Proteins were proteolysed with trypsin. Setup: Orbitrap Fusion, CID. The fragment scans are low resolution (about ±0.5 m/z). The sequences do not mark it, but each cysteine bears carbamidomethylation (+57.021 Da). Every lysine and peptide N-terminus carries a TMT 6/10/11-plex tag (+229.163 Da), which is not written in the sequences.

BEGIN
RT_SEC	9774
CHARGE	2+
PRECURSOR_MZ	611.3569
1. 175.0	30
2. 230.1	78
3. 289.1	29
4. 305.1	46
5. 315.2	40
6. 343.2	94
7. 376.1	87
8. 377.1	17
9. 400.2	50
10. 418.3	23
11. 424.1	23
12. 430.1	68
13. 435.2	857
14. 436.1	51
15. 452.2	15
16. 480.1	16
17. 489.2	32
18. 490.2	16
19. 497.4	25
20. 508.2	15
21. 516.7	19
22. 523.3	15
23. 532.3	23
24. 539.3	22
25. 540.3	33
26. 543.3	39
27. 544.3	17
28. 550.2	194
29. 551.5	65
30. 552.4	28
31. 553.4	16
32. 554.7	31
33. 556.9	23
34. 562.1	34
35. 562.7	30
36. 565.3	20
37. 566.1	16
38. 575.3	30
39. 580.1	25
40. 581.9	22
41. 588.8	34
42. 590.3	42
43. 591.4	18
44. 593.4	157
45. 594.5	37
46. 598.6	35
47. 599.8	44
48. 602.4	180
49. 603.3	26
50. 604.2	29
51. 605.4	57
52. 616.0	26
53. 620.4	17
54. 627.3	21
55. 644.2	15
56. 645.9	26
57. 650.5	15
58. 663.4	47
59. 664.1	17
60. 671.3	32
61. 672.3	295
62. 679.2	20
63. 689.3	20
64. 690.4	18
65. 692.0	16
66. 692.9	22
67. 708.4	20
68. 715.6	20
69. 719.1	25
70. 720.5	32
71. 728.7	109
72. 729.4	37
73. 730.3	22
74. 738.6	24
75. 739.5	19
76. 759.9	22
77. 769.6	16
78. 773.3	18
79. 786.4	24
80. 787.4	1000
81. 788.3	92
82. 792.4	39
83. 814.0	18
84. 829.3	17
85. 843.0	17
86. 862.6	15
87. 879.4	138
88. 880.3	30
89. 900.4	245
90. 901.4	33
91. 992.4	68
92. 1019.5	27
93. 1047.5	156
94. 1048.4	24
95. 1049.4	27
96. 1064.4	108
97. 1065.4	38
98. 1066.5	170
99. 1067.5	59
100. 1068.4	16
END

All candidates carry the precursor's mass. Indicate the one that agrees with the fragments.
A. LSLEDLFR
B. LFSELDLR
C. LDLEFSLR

A

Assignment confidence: near certain
Peak labels: 175.0 -> y_1 | 435.2 -> y_3 | 550.2 -> y_4 | 679.2 -> y_5 | 792.4 -> y_6 | 879.4 -> y_7 | 343.2 -> b_1 | 430.1 -> b_2 | 543.3 -> b_3 | 672.3 -> b_4 | 787.4 -> b_5 | 900.4 -> b_6 | 1047.5 -> b_7 | 305.1 -> y_2-NH3 | 315.2 -> a_1 | 602.4 -> precursor-H2O(2+) | 436.1 -> y_3 iso1 | 544.3 -> b_3 iso1 | 788.3 -> b_5 iso1 | 880.3 -> y_7 iso1 | 901.4 -> b_6 iso1 | 1048.4 -> b_7 iso1